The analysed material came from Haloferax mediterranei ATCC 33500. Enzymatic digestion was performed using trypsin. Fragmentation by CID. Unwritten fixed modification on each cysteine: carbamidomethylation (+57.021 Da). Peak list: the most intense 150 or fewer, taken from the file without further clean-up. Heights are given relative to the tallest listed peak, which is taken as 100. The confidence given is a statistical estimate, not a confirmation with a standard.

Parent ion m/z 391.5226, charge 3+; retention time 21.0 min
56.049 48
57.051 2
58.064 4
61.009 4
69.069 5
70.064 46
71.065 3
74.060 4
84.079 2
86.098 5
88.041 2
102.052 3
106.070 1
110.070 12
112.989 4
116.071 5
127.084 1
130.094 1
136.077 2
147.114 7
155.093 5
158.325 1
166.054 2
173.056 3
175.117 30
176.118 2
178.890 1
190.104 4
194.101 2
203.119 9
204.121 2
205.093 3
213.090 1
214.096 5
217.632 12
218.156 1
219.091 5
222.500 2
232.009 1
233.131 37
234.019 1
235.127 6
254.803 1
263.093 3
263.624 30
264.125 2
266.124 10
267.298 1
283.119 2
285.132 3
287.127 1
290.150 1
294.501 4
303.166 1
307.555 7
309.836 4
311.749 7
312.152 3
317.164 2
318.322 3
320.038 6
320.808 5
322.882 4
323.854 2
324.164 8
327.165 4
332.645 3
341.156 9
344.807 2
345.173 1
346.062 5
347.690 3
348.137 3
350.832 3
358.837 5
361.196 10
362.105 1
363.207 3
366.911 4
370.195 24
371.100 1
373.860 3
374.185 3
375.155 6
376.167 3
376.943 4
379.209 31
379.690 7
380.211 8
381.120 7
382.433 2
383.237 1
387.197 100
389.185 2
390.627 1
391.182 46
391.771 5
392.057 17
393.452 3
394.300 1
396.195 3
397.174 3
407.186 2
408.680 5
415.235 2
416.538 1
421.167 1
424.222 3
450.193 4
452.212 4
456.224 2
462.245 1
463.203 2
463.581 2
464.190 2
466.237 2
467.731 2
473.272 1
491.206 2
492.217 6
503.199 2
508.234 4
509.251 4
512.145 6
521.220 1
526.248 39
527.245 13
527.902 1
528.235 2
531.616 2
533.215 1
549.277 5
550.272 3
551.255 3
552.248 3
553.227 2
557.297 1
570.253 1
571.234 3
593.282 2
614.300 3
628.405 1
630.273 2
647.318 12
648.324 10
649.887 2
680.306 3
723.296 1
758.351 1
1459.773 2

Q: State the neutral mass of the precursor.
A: Neutral mass: 1171.546 Da; formula: (m/z − 1.00728) × 3.

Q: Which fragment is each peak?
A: 175.12 [y1 +R]; 290.15 [y2 +D]; 387.20 [y3 +P]; 194.10 [y3²⁺]; 550.27 [y4 +Y]; 647.32 [y5 +P]; 324.16 [y5²⁺]; 266.12 [b2 +HQ]; 379.21 [b3 +I]; 190.10 [b3²⁺]; 526.25 [b4 +M[Oxidation]]; 263.62 [b4²⁺]; 312.15 [b5²⁺ +P]; 509.25 [y8-H2O²⁺]; 361.20 [b3-H2O]; 462.25 [b4-CH4SO]; 508.23 [b4-H2O]; 491.21 [b8-NH3²⁺]; 389.19 [QIM[Oxidation] internal]; 70.06 [Imm-P]; 86.10 [Imm-L/I]; 110.07 [Imm-H]; 136.08 [Imm-Y]; 264.13 [b4²⁺+i]; 380.21 [b3+i]; 648.32 [y5+i]

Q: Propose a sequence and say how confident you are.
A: HQIM[Oxidation]PYPDR
Confidence: high, 98%
Other possibilities: none found

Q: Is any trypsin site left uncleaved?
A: Zero missed sites.

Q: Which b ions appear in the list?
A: b2, b3, b4 and b5.